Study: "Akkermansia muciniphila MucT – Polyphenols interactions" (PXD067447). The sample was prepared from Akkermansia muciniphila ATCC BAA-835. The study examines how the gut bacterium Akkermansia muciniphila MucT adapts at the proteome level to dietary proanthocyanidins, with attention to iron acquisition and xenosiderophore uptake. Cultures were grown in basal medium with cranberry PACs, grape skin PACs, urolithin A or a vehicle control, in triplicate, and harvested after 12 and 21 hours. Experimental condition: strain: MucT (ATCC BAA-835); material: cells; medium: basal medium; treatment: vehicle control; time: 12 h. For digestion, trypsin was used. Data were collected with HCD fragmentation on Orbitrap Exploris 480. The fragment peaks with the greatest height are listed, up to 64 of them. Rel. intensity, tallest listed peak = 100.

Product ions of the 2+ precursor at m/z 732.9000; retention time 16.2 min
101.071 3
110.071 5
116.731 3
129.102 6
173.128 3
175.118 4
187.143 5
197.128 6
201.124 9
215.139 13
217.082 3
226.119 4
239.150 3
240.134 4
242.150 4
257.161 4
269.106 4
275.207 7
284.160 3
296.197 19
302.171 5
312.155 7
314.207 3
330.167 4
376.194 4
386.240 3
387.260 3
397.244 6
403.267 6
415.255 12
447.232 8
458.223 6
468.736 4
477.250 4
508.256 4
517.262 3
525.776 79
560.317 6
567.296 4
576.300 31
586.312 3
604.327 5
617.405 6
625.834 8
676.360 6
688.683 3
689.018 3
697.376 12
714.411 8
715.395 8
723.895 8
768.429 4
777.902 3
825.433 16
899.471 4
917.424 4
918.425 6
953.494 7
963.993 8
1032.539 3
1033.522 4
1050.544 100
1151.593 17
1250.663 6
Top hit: LTVTPQGAHLASGGR 99%
Elemental formula: C62H105N21O20; Calculated mass: 1463.7845 Da; Share of listed intensity explained: 75%; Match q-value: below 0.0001; Observed mass: 1463.785 Da; Residues the ladder does not order: G7-A8, S12-G14
Explained peaks: 175.118 [y_1], 376.194 [y_4], 447.232 [y_5], 560.317 [y_6], 825.433 [y_9], 953.494 [y_10], 477.250 [y_10^2], 1050.544 [y_11], 525.776 [y_11^2], 1151.593 [y_12], 576.300 [y_12^2], 1250.663 [y_13], 625.834 [y_13^2], 676.360 [y_14^2], 215.139 [b_2], 314.207 [b_3], 415.255 [b_4], 768.429 [b_8], 468.736 [y_10-17^2], 1032.539 [y_11-18], 1033.522 [y_11-17], 517.262 [y_11-17^2], 567.296 [y_12-18^2], 197.128 [b_2-18], 296.197 [b_3-18], 397.244 [b_4-18], 187.143 [a_2], 387.260 [a_4], 723.895 [precursor-18^2], 173.128 [TV-28 internal], 201.124 [TV internal], 226.119 [PQ internal], 284.160 [TVT-18 internal], 302.171 [TVT internal], 101.071 [imm(Q)], 110.071 [imm(H)]